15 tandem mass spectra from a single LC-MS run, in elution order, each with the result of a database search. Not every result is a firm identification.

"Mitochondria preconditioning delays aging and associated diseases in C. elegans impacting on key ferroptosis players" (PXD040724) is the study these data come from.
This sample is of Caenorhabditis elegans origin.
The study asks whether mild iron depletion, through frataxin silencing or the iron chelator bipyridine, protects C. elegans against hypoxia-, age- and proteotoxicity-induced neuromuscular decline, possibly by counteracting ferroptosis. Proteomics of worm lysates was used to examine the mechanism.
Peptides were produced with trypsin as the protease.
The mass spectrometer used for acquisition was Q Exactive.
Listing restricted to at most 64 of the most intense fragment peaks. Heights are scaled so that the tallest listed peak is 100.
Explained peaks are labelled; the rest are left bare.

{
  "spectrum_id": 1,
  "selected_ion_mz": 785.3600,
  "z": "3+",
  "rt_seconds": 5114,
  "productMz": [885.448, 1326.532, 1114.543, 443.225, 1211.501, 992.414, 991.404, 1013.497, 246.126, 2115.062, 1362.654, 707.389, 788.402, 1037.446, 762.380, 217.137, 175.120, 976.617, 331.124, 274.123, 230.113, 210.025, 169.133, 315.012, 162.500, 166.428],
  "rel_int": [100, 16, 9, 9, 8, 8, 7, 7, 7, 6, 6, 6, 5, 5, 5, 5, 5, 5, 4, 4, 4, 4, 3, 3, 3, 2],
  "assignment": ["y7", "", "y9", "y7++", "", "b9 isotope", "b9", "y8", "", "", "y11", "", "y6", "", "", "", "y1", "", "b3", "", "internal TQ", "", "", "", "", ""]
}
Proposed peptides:
- NSEGKEQSMFTTQPSYSYLR via the M+1 peak (prob. 85%)
Modified residues: none; Species: Caenorhabditis elegans

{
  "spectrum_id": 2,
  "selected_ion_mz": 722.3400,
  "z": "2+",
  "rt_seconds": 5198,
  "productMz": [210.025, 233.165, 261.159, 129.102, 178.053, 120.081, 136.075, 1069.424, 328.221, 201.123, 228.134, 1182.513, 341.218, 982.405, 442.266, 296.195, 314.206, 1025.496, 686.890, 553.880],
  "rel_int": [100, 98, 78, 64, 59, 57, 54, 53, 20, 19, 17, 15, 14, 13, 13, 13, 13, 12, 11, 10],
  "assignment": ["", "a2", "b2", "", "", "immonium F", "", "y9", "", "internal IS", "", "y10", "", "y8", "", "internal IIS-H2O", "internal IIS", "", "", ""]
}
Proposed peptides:
- FIISNSMDC(+57.02)TVR via the M+1 peak (prob. 80%)

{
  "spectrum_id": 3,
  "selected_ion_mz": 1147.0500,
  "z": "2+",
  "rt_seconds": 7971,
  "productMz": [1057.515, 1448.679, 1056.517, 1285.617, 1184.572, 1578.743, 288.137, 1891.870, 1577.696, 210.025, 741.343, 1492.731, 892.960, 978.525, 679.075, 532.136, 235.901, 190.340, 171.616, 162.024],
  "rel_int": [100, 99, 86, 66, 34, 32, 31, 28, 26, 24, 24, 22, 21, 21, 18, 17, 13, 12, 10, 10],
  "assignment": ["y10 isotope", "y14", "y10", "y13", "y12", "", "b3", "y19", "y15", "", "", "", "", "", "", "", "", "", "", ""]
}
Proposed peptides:
- MGVIGGSLEYTGAPYFAASSASR via the M+1 peak (prob. 90%)
Modified residues: none; Species: Caenorhabditis elegans

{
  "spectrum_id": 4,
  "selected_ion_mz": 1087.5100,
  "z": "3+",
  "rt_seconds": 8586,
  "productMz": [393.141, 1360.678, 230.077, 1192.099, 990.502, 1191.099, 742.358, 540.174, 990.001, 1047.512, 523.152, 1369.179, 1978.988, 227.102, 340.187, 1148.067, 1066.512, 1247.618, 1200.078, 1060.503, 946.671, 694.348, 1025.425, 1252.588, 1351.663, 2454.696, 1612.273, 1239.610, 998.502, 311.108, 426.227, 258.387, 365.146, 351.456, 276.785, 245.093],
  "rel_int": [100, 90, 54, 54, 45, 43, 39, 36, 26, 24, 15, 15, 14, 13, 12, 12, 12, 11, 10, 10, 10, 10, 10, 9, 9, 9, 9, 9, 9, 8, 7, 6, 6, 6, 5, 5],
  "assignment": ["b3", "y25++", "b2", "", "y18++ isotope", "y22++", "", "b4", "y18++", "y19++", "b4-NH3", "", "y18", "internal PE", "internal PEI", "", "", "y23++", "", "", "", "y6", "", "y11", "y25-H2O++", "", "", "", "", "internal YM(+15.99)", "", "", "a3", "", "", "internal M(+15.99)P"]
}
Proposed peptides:
- DNYM(+15.99)PEISTVDPSQLTSIKVDTDTSDMLK via the M+1 peak (prob. 90%)
Modified residues: oxidation on M4; Species: Caenorhabditis elegans

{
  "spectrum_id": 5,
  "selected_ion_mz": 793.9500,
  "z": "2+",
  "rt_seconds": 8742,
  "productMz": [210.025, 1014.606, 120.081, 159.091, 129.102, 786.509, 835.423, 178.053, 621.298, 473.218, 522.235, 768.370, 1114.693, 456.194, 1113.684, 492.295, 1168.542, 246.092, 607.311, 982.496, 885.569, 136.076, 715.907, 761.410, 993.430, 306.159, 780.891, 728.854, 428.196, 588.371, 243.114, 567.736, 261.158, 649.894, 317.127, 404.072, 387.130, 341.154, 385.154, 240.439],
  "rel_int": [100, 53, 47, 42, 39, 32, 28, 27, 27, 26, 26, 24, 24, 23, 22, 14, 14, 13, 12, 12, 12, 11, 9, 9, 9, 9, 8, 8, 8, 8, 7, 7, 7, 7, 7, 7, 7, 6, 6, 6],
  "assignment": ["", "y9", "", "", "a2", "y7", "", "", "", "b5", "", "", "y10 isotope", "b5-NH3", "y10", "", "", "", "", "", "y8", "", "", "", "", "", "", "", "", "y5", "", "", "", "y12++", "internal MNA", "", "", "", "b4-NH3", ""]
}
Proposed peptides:
- GVMNAVEVVVAELKK via the M+1 peak (prob. 90%)
Modified residues: none; Species: Caenorhabditis elegans

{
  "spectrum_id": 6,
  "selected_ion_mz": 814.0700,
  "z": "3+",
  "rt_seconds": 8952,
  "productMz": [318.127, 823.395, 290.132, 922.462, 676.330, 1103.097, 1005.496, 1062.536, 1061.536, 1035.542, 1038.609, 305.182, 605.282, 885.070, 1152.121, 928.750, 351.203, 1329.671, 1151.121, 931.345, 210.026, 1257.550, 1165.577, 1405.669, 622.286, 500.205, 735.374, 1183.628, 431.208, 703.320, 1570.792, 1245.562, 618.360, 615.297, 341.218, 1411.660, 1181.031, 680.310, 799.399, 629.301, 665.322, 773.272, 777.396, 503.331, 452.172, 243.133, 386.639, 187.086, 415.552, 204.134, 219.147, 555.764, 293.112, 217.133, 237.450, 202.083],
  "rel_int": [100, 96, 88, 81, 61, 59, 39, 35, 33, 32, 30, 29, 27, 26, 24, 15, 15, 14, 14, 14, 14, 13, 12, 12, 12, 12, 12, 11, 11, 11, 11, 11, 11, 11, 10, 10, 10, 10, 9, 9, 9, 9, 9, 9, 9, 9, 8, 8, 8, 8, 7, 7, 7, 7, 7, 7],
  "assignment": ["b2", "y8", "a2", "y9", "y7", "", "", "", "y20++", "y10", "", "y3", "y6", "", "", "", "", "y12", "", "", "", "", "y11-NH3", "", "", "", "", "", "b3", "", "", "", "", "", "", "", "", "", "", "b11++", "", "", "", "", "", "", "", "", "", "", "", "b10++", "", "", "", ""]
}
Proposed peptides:
- MWITNAGHAQFFLVFANADSAK via the M+1 peak (prob. 80%)
- MWITN(+0.98)AGHAQFFLVFANADSAK (prob. 5%)
Species: Caenorhabditis elegans

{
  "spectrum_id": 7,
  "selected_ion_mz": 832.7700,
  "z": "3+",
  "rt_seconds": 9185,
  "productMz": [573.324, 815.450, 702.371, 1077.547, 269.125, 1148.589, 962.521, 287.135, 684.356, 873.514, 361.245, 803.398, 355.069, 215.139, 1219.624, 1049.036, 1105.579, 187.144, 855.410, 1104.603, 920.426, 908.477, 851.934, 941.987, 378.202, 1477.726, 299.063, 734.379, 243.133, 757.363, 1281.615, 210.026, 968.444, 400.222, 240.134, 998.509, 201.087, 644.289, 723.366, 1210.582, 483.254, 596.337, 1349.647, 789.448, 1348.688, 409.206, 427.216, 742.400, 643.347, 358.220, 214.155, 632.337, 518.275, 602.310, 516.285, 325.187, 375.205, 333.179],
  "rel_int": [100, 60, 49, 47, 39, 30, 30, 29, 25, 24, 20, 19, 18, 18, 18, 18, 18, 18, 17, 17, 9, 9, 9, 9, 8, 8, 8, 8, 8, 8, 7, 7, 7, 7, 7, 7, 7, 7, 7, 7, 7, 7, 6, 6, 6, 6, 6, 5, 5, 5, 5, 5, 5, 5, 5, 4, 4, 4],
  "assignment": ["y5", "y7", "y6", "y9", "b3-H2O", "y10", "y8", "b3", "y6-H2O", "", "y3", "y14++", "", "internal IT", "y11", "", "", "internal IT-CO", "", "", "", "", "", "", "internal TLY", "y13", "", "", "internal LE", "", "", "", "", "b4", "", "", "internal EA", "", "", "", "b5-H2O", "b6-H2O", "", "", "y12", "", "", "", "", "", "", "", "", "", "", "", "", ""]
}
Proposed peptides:
- GTQITLYLKEEAADFLEPDTLK via the M+1 peak (prob. 99%)
Modified residues: none; Species: Caenorhabditis elegans

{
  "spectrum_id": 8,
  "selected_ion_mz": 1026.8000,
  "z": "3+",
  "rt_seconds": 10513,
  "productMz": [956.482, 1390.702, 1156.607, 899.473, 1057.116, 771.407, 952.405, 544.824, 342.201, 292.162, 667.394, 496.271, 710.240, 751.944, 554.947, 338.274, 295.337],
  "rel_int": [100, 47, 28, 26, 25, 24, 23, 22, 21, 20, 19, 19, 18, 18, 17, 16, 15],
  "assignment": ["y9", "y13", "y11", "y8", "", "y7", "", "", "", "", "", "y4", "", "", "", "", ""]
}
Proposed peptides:
- VMC(+57.02)MAQLYGMC(+57.02)DQVSFSLGQAGFSVYK via the M+1 peak (prob. 55%)

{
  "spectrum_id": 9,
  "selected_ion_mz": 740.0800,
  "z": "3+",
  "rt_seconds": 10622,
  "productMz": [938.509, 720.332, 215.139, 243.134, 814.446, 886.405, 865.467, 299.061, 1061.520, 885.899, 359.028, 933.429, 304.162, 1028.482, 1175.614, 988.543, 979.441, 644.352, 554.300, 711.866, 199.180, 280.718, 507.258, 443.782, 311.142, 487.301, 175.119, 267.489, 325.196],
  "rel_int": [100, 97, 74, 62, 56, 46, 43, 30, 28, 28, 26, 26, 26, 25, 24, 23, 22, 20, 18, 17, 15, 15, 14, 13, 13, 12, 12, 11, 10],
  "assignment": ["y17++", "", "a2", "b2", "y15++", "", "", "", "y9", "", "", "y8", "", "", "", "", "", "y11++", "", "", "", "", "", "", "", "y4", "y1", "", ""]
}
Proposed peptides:
- ELVFTGLVALLKDSEDVNVR via the M+1 peak (prob. 90%)
Modified residues: none; Species: Caenorhabditis elegans

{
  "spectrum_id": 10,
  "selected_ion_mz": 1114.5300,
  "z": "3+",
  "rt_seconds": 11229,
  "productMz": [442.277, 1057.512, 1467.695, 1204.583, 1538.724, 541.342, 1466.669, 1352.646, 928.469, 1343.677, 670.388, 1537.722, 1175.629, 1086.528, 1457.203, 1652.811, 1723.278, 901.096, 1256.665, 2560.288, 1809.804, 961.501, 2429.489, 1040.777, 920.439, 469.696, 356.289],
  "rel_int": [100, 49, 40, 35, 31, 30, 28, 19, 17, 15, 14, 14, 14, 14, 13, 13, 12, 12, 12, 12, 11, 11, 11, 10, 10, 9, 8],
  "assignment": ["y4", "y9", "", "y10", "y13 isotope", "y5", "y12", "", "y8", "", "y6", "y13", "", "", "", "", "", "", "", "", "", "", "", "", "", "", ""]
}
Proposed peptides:
- LGGDSPLTEDGQKYASALADFFEEEEVPGLR via the M+1 peak (prob. 80%)
- LGGDSPLTEDGQ(+0.98)KYASALADFFEEEEVPGLR (prob. 10%)
Species: Caenorhabditis elegans

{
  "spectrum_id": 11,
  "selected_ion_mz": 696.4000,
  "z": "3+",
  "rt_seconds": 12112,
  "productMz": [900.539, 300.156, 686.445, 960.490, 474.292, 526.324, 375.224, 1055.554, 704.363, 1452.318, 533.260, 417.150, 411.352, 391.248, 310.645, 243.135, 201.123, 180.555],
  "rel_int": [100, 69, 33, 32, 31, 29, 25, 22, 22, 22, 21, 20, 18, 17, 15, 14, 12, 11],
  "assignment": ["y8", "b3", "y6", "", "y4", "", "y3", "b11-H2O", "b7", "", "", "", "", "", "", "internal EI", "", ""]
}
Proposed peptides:
- LGEIAGYAGQLIDVLVVVEK via the M+1 peak (prob. 90%)
Modified residues: none; Species: Caenorhabditis elegans

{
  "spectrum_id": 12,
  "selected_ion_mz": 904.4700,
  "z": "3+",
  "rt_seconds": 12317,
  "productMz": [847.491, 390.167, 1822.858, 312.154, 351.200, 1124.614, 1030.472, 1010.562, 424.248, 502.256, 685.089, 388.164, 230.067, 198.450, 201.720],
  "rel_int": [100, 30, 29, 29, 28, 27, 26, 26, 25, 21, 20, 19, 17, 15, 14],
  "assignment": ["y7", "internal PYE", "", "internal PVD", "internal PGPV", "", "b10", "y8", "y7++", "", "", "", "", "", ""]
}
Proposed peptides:
- SGC(+57.02)PGPVFVEFPVDVLYPYELVVK via the M+1 peak (prob. 60%)

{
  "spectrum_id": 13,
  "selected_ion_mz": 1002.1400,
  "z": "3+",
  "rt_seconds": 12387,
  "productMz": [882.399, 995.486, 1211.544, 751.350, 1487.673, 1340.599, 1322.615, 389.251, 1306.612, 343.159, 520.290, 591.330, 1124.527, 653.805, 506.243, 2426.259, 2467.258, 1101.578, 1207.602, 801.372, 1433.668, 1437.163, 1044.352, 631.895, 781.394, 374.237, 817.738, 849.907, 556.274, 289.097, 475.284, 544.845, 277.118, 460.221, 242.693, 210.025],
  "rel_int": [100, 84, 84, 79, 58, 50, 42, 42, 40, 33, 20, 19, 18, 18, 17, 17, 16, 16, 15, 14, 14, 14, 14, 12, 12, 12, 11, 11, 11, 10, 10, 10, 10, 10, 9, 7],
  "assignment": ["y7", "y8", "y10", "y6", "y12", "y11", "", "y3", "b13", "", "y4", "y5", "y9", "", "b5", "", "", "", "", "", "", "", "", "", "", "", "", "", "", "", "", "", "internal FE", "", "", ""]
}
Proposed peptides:
- MAFGVTGDSLVNNPLFESEIMC(+57.02)AMTLR via the M+1 peak (prob. 90%)
Modified residues: carbamidomethylation on C22; Species: Caenorhabditis elegans

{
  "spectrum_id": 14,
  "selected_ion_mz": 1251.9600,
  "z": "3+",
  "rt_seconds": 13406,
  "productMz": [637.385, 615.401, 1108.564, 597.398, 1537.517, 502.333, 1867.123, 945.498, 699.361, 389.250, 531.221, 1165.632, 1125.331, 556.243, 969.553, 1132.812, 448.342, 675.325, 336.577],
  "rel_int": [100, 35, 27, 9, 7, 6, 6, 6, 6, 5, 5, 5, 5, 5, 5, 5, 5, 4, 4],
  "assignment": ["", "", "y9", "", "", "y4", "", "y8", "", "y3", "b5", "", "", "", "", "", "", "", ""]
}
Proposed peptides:
- AVC(+57.02)AEPLPDIYPISPVIDFSMDTIYNDDVLLTR via the M+1 peak (prob. 60%)

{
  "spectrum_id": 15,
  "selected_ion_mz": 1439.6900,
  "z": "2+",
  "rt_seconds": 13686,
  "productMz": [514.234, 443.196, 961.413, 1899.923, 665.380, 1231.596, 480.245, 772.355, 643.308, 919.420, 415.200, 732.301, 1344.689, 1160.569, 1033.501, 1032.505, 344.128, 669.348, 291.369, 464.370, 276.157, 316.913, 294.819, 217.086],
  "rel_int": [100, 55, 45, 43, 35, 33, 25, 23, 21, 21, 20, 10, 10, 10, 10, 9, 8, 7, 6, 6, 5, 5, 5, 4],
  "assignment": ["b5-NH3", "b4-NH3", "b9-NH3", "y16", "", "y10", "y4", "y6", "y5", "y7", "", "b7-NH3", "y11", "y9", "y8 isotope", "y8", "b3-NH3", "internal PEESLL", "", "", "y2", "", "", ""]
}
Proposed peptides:
- QTMVAMSQTPEESLLAQLFEYGFEK via the M+1 peak (prob. 80%)
- Q(+0.98)TMVAMSQTPEESLLAQLFEYGFEK (prob. 10%)
Species: Caenorhabditis elegans